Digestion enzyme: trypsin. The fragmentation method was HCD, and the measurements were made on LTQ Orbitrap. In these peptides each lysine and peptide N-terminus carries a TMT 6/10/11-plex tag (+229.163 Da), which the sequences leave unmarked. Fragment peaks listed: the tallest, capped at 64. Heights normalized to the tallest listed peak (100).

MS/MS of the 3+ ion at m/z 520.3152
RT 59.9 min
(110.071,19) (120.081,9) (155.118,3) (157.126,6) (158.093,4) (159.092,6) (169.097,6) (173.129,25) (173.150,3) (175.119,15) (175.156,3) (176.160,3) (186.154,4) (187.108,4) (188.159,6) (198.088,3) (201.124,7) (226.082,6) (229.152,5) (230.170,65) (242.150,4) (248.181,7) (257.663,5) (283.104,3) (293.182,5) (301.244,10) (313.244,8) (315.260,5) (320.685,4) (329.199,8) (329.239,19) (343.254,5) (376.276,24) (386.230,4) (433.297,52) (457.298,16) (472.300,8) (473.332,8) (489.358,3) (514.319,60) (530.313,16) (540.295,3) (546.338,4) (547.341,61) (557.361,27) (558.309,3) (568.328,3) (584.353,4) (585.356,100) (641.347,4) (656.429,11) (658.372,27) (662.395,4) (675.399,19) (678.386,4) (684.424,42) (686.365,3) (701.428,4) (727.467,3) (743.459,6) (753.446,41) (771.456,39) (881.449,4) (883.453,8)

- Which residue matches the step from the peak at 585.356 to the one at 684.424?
  Measured gap 99.068 versus residue mass 99.068: a match to valine (V).

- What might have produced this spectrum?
    VQGAVSLQNGK | 0.99

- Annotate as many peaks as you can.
  y1 at 376.28, y2 at 433.30, y3 at 547.34, y4 at 675.40, b1 at 329.24, b2 at 457.30, b3 at 514.32, b4 at 585.36, b5 at 684.42, b6 at 771.46, y3-NH3 at 530.31, y4-NH3 at 658.37, y5-NH3²⁺ at 386.23, b4-NH3 at 568.33, b6-H2O at 753.45, a1 at 301.24, a4 at 557.36, a5 at 656.43, a6 at 743.46, int. VS-H2O at 169.10, int. SL-CO at 173.13, int. VS at 187.11, int. SL at 201.12, int. LQ at 242.15, tag ion at 230.17

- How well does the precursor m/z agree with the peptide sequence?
  The m/z should be 520.3154 in theory, so the error is -0.4 ppm.

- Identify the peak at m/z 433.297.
  What appears at m/z 433.297 is y2, namely the last 2 residues (GK), charge 1+.

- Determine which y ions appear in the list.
  y1, y2, y3 and y4.